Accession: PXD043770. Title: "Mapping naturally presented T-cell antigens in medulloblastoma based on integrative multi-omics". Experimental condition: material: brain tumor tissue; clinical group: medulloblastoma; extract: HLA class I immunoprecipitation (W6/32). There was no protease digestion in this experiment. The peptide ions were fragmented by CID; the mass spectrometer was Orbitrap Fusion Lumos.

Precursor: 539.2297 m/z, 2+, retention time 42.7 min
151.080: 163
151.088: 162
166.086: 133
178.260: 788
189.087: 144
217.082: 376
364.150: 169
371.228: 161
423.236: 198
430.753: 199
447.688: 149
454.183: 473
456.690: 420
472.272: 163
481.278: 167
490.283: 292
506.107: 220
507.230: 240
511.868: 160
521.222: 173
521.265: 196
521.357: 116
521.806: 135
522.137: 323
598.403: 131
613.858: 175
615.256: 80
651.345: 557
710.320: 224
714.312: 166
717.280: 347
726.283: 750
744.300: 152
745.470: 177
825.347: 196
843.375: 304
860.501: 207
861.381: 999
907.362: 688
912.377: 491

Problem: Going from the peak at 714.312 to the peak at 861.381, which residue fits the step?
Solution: The two peaks differ by 147.069; this matches phenylalanine (F), residue mass 147.068.

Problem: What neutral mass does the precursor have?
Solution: With 1.00728 as the proton mass, (m/z − 1.00728) × 2 = 1076.445 Da.

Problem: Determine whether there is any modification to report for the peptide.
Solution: Yes (oxidation on M6).

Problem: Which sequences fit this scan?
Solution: SEFKAM(+15.99)DSF
Estimated confidence: almost certain, 99%

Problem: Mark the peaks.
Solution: y1 166.086; y6 714.312; y7 861.381; b2 217.082; b3 364.150; b6 710.320; b7 825.347; b8 912.377; b8++ 456.690; y7-H2O 843.375; b8-H2O++ 447.688; a2 189.087; precursor-CH4SO++ 507.230

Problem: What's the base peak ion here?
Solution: The ion at m/z 861.381 is y7, corresponding to the last 7 residues (FKAMDSF), charge 1+.